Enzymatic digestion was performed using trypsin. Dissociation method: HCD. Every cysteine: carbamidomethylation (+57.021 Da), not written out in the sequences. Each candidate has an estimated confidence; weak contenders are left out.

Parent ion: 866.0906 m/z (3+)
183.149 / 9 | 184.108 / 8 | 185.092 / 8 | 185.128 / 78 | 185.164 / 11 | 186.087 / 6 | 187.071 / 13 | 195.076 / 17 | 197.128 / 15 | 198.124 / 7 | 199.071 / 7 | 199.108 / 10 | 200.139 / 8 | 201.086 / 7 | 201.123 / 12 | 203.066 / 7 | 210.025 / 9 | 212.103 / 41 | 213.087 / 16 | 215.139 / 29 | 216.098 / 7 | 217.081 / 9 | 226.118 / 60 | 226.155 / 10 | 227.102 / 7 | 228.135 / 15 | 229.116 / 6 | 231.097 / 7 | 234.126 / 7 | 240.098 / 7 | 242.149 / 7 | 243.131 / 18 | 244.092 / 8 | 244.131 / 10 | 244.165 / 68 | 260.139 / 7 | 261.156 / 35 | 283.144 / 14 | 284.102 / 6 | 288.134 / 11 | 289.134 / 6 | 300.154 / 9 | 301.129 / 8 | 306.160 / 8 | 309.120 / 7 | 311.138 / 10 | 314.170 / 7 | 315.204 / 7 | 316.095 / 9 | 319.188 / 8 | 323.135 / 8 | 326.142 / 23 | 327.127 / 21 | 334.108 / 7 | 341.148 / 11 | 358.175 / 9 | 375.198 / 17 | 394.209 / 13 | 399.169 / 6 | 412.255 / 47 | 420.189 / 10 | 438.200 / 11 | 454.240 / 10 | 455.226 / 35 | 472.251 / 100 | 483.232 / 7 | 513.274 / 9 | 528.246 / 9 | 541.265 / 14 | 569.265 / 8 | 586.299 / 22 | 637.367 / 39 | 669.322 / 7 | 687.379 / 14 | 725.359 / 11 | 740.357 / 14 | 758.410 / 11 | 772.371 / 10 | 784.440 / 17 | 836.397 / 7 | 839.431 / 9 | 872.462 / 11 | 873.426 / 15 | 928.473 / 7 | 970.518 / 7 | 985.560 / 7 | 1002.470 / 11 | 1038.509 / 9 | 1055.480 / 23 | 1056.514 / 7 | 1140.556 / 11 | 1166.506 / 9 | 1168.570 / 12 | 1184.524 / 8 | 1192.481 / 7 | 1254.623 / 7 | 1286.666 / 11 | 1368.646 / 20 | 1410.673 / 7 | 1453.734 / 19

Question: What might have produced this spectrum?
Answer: ALEPDNRIESEGGLIETWNPNNK
Probability correct: 0.99
Runners-up: none in contention

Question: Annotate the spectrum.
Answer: 185.128 [b(2)], 228.135 [GGL internal], 244.092 [EGG internal], 244.131 [y(2)-NH3], 261.156 [y(2)], 314.170 [b(3)], 327.127 [PDN internal], 358.175 [y(3)-NH3], 375.198 [y(3)], 454.240 [y(4)-H2O], 455.226 [y(4)-NH3], 472.251 [y(4)], 483.232 [PDNR internal], 513.274 [NRIE internal], 569.265 [y(5)-NH3], 586.299 [y(5)], 725.359 [PDNRIE internal], 772.371 [y(6)], 873.426 [y(7)], 1002.470 [y(8)], 1038.509 [b(9)], 1168.570 [b(21) 2+], 1254.623 [y(22)-NH3 2+], 1368.646 [b(13)], 1453.734 [y(13)-H2O]

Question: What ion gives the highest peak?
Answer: m/z: 472.251 | Ion: y(4) | Description: the last 4 residues (PNNK), charge 1+

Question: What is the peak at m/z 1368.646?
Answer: Ion: b(13). m/z: 1368.646. Corresponds to the first 13 residues (ALEPDNRIESEGG), charge 1+.